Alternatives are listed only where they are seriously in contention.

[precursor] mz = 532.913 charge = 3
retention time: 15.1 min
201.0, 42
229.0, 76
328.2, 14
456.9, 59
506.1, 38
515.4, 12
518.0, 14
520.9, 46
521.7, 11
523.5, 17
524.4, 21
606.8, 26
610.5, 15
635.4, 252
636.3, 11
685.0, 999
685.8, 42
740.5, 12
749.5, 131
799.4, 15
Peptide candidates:
* VEVGC[+57.0215]QSYC[+57.0215]GPGRK: high
Theoretical neutral mass: 1595.7184 Da; Intensity explained: 82%; Cleavages seen: 4 of 13; Protein: UPF0741 protein YwzC (ywzC, O32280); Protein positions: 32-45
Fragment matches:
- a2, 201.0
- b2, 229.0
- y10++, 606.8
- y11++, 635.4
- y12++, 685.0
- y13++, 749.5

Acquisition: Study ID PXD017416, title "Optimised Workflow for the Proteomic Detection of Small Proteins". Sample species: Bacillus subtilis subsp. subtilis str. 168. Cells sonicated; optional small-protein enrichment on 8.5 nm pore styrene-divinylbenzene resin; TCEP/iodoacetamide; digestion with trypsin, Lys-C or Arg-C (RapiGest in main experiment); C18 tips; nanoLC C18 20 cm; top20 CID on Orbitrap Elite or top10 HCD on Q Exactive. enzyme=trypsin. Note that fragmentation was by CID. Fragment masses are of low resolution, good to about 0.5 m/z.